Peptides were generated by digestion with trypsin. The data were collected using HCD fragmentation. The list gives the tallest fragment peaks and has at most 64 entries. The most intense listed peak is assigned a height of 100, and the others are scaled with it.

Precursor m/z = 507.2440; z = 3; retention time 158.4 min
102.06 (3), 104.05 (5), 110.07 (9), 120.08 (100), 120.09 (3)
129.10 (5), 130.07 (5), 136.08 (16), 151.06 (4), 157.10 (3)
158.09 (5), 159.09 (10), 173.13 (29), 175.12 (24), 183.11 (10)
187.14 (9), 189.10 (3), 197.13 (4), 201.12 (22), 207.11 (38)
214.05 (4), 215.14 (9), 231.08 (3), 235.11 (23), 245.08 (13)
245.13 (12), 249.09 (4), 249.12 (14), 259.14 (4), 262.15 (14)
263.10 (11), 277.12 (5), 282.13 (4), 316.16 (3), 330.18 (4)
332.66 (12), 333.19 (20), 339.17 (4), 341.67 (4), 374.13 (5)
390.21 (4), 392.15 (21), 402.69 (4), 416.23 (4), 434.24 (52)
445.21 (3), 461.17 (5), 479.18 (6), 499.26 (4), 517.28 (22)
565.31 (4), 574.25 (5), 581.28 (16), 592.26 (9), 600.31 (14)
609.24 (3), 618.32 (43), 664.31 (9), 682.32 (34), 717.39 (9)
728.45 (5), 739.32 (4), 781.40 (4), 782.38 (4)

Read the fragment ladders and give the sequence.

Precursor record: m/z 507.2440 | charge 3+ | neutral mass 1518.710 Da.

From a start of water plus a proton (19.018), the y ions read from the C-terminal end:
y1 175.12: +156.10 = R
y2 262.15: +87.03 = S
y3 333.19: +71.04 = A
y4 434.24: +101.05 = T
y5 581.28: +147.04 = M(+15.99)
y6 682.32: +101.04 = T
y7 781.40: +99.08 = V
Subtracting the last y ion from MH+: 738.32 = a stretch that the mass alone does not identify

b ions read from the N-terminal end; the starting point is a proton (1.007):
b2 201.12: +200.11 = perhaps L/I + S, or T + V (order unknown)
b? 592.26: +391.14 = a stretch that the mass alone does not identify
b? 739.32: +147.06 = F

These singly charged ions give only part of the sequence: <gap 200.11><gap 391.14>FVTM[Oxidation]TASR.

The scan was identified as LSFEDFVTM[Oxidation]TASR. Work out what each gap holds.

LS accounts for the 200.11 gap (calc. 200.116).
FED accounts for the 391.14 gap (calc. 391.138).
The peptide's calculated mass is 1518.702 Da.

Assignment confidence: 99%
Matched peaks: y_1 175.12; y_2 262.15; y_3 333.19; y_4 434.24; y_5 581.28; y_6 682.32; y_6++ 341.67; y_7 781.40; b_2 201.12; b_5 592.26; b_6 739.32; y_1-NH3 158.09; y_2-NH3 245.13; y_3-NH3 316.16; y_4-H2O 416.23; y_5-CH4SO 517.28; y_5-H2O++ 282.13; y_6-CH4SO 618.32; y_6-H2O 664.31; y_6-H2O++ 332.66; y_7-CH4SO 717.39; b_2-H2O 183.11; b_3-H2O 330.18; b_5-H2O 574.25; a_2 173.13; SF-CO internal 207.11; TM[Oxidation]-H2O internal 231.08; SF internal 235.11; ED internal 245.08; TM[Oxidation] internal 249.09; FE-CO internal 249.12; DF internal 263.10; FE internal 277.12; FED-H2O internal 374.13; FED internal 392.15; SFED internal 479.18; Imm-E 102.06; Imm-M 104.05; Imm-F 120.08